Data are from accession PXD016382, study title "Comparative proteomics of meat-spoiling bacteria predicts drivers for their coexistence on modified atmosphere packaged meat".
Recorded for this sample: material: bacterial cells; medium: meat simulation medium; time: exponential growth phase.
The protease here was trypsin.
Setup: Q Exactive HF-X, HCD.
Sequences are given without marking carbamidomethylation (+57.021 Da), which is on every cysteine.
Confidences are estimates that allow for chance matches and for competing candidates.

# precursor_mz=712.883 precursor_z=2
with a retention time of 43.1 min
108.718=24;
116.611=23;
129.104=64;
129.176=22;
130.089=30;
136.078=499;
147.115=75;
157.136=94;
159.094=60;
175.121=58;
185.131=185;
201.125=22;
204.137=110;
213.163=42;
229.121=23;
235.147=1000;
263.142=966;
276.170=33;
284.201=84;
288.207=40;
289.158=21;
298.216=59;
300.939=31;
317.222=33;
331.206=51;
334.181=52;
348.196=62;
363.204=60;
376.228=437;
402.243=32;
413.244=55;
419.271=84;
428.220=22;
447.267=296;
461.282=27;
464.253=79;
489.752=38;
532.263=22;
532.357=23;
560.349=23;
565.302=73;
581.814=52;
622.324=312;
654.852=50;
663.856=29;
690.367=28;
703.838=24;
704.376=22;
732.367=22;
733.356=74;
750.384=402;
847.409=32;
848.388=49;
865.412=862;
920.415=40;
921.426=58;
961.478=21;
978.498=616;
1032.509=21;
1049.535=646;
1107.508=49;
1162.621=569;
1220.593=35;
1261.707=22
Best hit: YVLAIDQGTTSTR
ID confidence: 0.99
Theoretical neutral mass: 1423.7307 Da
Explained intensity: 87%
Neutral mass: 1423.751 Da
Ions assigned: 175.121 [y(1)]; 276.170 [y(2)]; 363.204 [y(3)]; 464.253 [y(4)]; 565.302 [y(5)]; 622.324 [y(6)]; 750.384 [y(7)]; 865.412 [y(8)]; 978.498 [y(9)]; 489.752 [y(9) 2+]; 1049.535 [y(10)]; 1162.621 [y(11)]; 581.814 [y(11) 2+]; 263.142 [b(2)]; 376.228 [b(3)]; 447.267 [b(4)]; 560.349 [b(5)]; 732.367 [y(7)-H2O]; 733.356 [y(7)-NH3]; 847.409 [y(8)-H2O]; 848.388 [y(8)-NH3]; 961.478 [y(9)-NH3]; 1032.509 [y(10)-NH3]; 235.147 [a(2)]; 419.271 [a(4)]; 532.357 [a(5)]; 157.136 [int LA-CO]; 185.131 [int LA]; 201.125 [int ID-CO]; 213.163 [int VL]; 229.121 [int ID]; 284.201 [int VLA]; 298.216 [int LAI]; 413.244 [int LAID]; 428.220 [int AIDQ]; 136.078 [imm Y]